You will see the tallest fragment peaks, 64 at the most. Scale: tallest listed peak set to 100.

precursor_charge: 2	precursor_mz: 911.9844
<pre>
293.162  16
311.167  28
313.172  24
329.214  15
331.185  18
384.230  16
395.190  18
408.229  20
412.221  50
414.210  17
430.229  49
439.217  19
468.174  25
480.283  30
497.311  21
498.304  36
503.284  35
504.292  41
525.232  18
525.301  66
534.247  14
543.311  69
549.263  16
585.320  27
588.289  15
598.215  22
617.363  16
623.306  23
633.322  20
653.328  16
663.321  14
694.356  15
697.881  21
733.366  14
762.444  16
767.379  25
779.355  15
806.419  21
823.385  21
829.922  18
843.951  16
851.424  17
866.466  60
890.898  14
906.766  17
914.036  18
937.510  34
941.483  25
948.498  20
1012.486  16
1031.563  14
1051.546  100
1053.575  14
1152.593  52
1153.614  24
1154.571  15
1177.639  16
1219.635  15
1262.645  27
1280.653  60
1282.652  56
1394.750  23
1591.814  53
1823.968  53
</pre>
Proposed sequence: TLNTLQTNASYLEQVK
How sure: very likely
Mods: none | Formula: C79H131N21O28 | Monoisotopic mass: 1821.9472 Da | Organism: Mus musculus | Measured neutral mass: 1821.954 Da
Explained peaks: b4-H2O (412.221); b4 (430.229); y4 (503.284); b5-H2O (525.301); b5 (543.311); y7 (866.466); y8 (937.510); y9 (1051.546); y10 (1152.593); y11-H2O (1262.645); y11 (1280.653); y14-NH3 (1591.814)

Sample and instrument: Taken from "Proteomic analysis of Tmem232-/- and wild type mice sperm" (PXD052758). Organism of origin: Mus musculus. Sample details: material: sperm from caudal epididymis; time: 8 weeks old; multiplexed genotypes: Tmem232 knockout and wild type. The enzyme used for digestion was trypsin. Spectra from timsTOF Pro. Where isotope peaks gave a fragment's charge, it was converted to its singly charged m/z.